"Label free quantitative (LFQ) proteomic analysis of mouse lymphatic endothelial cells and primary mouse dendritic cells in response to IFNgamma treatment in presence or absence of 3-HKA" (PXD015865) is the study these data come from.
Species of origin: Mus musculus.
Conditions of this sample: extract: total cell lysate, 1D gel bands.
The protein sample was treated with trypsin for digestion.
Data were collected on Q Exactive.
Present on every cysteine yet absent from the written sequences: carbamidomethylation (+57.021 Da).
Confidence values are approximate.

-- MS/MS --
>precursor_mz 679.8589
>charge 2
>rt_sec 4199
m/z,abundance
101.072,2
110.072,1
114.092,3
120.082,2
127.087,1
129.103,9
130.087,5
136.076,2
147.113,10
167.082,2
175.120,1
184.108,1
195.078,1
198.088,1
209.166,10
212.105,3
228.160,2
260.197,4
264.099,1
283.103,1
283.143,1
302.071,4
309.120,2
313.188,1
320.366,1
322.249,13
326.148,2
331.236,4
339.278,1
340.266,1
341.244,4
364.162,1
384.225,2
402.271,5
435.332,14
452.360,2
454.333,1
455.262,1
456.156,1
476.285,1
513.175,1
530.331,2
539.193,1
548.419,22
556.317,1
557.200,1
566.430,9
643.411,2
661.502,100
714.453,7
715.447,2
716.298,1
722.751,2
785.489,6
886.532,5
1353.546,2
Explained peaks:
147.113 y1+
260.197 y2+
331.236 y3+
402.271 y4+
530.331 y5+
643.411 y6+
714.453 y7+
785.489 y8+
886.532 y9+
212.105 b2+
326.148 b3+
716.298 b7+
129.103 y1-H2O+
130.087 y1-NH3+
195.078 b2-NH3+
309.120 b3-NH3+
456.156 b4-NH3+
557.200 b5-NH3+
127.087 a1+
184.108 a2+
313.188 int(ALQ)
384.225 int(AALQ)
101.072 Imm-Q
Potential peptides:
1. (+26)-QGNM(ox)TAALQAALK [0.80]
2. something unlisted [0.20]
Measured neutral mass: 1357.703 Da